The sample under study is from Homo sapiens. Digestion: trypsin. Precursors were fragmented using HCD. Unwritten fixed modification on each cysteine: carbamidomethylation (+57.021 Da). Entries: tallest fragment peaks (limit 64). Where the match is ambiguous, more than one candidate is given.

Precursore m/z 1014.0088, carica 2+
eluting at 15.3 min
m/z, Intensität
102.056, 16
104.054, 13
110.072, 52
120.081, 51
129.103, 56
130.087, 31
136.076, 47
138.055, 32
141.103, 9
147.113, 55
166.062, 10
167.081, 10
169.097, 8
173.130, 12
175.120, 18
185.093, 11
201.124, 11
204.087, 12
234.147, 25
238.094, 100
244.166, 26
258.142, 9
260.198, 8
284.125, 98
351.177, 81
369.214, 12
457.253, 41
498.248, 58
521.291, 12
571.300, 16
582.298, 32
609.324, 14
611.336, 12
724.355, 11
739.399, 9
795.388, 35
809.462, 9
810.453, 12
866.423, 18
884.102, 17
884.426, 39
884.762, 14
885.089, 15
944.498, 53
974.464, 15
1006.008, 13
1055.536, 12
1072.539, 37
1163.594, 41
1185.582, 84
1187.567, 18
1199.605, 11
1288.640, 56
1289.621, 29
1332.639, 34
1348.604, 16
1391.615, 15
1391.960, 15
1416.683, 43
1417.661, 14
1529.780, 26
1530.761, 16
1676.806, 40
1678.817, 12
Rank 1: (carb)-GHLFLQTDQPIYNPGQR
Conf.: secure, 99%
Calculated mass: 2026.0021 Da
Error: +0.5 ppm
Intensity explained: 43%
Bonds covered: 11 of 16
Measured neutral mass: 2026.003 Da
Stretches of unproven order: G1-H2, P10-Y12, P14-Q16
Ions assigned:
ion	m/z
b2	238.094
b3	351.177
b4	498.248
y11	1288.640
y8	944.498
imm H	110.072
imm F	120.081
imm Y	136.076
y12	1416.683
y4	457.253
y14	1676.806
y9	1072.539
y13	1529.780
y10	1187.567
y1	175.120
y5	571.300
y9-NH3	1055.536
b5	611.336
b6	739.399